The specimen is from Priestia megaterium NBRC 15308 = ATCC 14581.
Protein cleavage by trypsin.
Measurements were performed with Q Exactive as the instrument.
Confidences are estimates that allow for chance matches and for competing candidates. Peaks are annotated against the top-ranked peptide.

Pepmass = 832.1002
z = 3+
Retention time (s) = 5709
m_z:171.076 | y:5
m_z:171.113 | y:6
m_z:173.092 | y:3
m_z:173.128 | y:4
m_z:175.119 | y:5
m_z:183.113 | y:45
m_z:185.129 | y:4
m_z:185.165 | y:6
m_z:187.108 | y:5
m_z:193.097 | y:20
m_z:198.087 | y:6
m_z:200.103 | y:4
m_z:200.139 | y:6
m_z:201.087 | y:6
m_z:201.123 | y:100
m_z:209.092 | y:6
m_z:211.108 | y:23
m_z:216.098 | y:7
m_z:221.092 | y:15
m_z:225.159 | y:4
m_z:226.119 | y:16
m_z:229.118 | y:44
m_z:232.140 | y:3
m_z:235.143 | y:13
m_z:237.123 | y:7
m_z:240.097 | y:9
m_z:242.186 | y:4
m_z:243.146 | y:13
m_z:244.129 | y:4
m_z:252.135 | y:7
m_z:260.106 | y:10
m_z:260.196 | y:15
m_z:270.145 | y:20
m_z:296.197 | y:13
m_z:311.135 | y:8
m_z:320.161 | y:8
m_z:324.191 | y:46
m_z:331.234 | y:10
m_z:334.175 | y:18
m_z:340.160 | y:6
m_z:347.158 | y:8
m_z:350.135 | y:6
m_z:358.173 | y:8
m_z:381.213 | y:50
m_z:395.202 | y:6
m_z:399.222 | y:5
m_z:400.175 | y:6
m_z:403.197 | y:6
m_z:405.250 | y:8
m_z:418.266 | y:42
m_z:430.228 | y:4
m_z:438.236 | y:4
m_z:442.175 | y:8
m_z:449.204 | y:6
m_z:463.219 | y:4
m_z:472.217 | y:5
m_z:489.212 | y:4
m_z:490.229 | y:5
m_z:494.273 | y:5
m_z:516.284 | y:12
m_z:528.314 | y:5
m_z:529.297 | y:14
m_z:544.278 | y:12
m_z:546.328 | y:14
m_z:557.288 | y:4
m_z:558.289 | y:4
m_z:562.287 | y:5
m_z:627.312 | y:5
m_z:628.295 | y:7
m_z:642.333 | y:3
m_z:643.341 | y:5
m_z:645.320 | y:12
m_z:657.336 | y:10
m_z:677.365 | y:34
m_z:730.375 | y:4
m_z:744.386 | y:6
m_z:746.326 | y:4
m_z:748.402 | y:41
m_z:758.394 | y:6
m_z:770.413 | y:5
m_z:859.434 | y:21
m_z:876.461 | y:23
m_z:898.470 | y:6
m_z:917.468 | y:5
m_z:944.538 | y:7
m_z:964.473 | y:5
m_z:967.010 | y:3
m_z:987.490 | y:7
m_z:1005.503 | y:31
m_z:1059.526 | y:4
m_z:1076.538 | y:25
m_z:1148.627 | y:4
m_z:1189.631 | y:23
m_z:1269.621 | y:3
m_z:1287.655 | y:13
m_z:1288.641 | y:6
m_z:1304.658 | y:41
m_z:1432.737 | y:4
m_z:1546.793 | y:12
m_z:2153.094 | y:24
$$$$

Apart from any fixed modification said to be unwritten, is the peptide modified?
No, none to report.

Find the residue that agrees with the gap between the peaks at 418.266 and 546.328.
Measured gap 128.062 versus residue mass 128.059: a match to glutamine (Q).

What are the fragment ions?
171.113 is internal-IG; 173.092 is internal-AE-CO; 185.129 is internal-LA; 187.108 is internal-VS; 193.097 is internal-GY-CO; 198.087 is internal-QS-H2O; 200.103 is internal-QA; 201.087 is internal-AE; 201.123 is a2; 211.108 is b2-H2O; 216.098 is internal-QS; 221.092 is internal-GY; 229.118 is b2; 242.186 is y2-H2O; 243.146 is internal-NK; 244.129 is internal-KD; 260.106 is internal-MQ; 260.196 is y2; 320.161 is internal-GYV; 324.191 is b3-H2O; 331.234 is y3; 334.175 is internal-IGY; 358.173 is internal-NKD; 381.213 is b4-H2O; 399.222 is b4; 418.266 is y4; 430.228 is y8-NH3++; 528.314 is y5-H2O; 529.297 is y5-NH3; 544.278 is b5-H2O; 546.328 is y5; 562.287 is b5; 643.341 is b6-H2O; 677.365 is y6; 730.375 is b7-H2O; 859.434 is y8-NH3; 876.461 is y8; 917.468 is y17++; 967.010 is y18++; 987.490 is y9-H2O; 1005.503 is y9; 1059.526 is y10-NH3; 1076.538 is y10; 1189.631 is y11; 1287.655 is b12-H2O; 1288.641 is b12-NH3; 1304.658 is y12; 1432.737 is y13; 1546.793 is y14; 2153.094 is y20

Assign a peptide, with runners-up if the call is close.
EVIGYVSTVNKDLAEQAMQSALK
How sure: confident
Other candidates: none close

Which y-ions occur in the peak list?
y2, y3, y4, y5, y6, y8, y9, y10, y11, y12, y13, y14, y17, y18 and y20.

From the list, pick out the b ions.
b2, b4 and b5.

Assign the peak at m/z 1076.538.
Ion y10 is the peak at m/z 1076.538: the last 10 residues (AEQAMQSALK), charge 1+.

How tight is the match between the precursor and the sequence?
Error +0.1 ppm vs. calculated m/z 832.1001.